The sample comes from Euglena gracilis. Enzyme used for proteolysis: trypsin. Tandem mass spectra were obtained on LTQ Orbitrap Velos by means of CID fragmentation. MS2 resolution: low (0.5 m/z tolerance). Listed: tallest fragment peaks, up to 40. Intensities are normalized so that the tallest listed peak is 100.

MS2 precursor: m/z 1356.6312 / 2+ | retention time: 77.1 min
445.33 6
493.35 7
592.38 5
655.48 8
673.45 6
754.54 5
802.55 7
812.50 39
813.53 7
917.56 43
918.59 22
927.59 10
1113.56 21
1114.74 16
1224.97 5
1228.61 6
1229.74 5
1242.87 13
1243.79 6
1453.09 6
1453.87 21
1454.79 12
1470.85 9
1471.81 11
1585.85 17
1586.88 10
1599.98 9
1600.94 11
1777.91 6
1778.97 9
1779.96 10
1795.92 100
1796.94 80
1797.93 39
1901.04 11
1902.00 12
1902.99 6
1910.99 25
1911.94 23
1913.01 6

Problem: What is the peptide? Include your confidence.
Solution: YPIVSIEDPLDQNDWDGYVNMTK
Confidence: confident
Also possible: none close

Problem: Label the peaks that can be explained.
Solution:
m/z 445.33: a4
m/z 493.35: y4
m/z 592.38: y5
m/z 655.48: b6-H2O
m/z 673.45: b6
m/z 802.55: b7
m/z 812.50: y7
m/z 813.53: y7 13C
m/z 917.56: b8
m/z 918.59: b8 13C
m/z 927.59: y8
m/z 1113.56: y9
m/z 1114.74: y9 13C
m/z 1224.97: b11-H2O
m/z 1228.61: y10
m/z 1229.74: y10 13C
m/z 1242.87: b11
m/z 1243.79: b11 13C
m/z 1453.87: y12-NH3
m/z 1454.79: y12-NH3 13C
m/z 1470.85: y12
m/z 1585.85: y13
m/z 1586.88: y13 13C
m/z 1599.98: b14
m/z 1777.91: y15-H2O
m/z 1778.97: y15-NH3
m/z 1779.96: y15-NH3 13C
m/z 1795.92: y15
m/z 1796.94: y15 13C
m/z 1901.04: b16
m/z 1902.00: b16 13C
m/z 1910.99: y16
m/z 1911.94: y16 13C